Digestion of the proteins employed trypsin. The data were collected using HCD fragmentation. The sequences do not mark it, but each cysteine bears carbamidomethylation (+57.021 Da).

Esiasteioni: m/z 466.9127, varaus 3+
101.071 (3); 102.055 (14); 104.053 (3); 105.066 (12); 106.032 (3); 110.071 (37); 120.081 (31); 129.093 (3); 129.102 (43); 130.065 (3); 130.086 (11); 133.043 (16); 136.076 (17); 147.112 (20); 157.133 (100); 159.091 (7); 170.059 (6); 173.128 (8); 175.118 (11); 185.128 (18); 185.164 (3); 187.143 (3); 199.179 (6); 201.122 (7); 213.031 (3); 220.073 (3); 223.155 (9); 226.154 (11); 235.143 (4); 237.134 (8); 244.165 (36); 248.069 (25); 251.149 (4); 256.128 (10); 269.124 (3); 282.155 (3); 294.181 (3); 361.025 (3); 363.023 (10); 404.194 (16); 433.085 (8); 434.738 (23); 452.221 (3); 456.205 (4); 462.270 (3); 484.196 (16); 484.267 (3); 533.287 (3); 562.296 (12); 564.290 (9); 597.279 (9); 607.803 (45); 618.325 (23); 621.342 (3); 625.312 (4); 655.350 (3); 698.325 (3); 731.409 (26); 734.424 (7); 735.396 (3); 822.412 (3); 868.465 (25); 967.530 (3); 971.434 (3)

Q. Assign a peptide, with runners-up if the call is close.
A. ALSCVHITLCPK (0.99)

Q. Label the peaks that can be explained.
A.
* 147.112 = y1
* 244.165 = y2
* 404.194 = y3
* 618.325 = y5
* 731.409 = y6
* 868.465 = y7
* 434.738 = y7++
* 967.530 = y8
* 484.267 = y8++
* 564.290 = y9++
* 607.803 = y10++
* 185.128 = b2
* 129.102 = y1-H2O
* 130.086 = y1-NH3
* 226.154 = y2-H2O
* 157.133 = a2
* 173.128 = internal LS-CO
* 201.122 = internal LS
* 220.073 = internal SC-CO
* 223.155 = internal HI-CO
* 237.134 = internal VH
* 248.069 = internal SC
* 251.149 = internal HI
* 484.196 = internal SCVH
* 110.071 = immonium H
* 133.043 = immonium C(cam)

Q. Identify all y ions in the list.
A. y1, y2, y3, y5, y6, y7, y8, y9 and y10.